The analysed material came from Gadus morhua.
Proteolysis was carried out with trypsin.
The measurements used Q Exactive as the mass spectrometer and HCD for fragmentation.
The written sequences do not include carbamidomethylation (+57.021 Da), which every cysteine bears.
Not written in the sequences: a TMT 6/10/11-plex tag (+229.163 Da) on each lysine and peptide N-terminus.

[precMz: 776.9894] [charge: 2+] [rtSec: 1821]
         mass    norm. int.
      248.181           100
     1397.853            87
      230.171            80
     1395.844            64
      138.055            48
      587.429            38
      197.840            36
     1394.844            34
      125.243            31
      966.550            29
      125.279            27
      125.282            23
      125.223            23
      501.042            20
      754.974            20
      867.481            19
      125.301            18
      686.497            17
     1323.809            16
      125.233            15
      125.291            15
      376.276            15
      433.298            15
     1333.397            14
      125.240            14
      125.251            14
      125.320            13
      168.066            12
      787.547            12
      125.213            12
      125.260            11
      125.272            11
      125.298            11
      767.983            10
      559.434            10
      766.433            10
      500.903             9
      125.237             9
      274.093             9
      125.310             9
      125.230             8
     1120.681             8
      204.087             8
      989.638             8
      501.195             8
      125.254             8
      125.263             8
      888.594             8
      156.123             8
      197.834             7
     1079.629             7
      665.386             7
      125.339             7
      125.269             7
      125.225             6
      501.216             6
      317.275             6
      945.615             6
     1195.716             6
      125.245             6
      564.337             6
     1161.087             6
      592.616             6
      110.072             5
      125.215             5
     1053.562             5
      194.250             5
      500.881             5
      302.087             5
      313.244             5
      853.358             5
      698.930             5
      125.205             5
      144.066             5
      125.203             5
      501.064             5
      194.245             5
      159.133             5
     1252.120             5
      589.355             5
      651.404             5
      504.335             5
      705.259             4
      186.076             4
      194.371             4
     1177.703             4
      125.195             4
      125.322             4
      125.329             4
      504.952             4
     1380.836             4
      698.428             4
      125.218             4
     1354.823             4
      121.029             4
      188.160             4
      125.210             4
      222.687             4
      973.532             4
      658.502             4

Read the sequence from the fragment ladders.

Charge 2+ and m/z 776.9894 put the neutral mass of the precursor at 1551.964 Da.

y series (read from the C-terminus; start 19.018, water plus a proton):
y1 376.276: +357.258 = K(+229.16)
y2 433.298: +57.022 = G
y3 564.337: +131.039 = M
y4 665.386: +101.049 = T
y5 766.433: +101.047 = T
y6 867.481: +101.048 = T
y7 966.550: +99.069 = V
End of the y ladder to MH+: 586.42 = K(+229.16) with the terminal +229.16

b ions, from the N-terminus, starting at a proton (1.007):
b1 587.429: +586.422 = K(+229.16) with the terminal +229.16
b2 686.497: +99.068 = V
b3 787.547: +101.050 = T
b4 888.594: +101.047 = T
b5 989.638: +101.044 = T
b6 1120.681: +131.043 = M
b7 1177.703: +57.022 = G
From: last b ion; to: whole peptide (MH+ - H2O); difference: 357.26 = K(+229.16)

So the match is KVTTTMGK, and its mass works out to 1551.963 Da.

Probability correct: 99%
Fragment annotation: 230.171 = intact tag; 376.276 = y1+; 433.298 = y2+; 559.434 = a1+; 564.337 = y3+; 587.429 = b1+; 589.355 = b7++; 658.502 = a2+; 665.386 = y4+; 686.497 = b2+; 766.433 = y5+; 767.983 = p-H2O++; 787.547 = b3+; 867.481 = y6+; 888.594 = b4+; 966.550 = y7+; 989.638 = b5+; 1120.681 = b6+; 1177.703 = b7+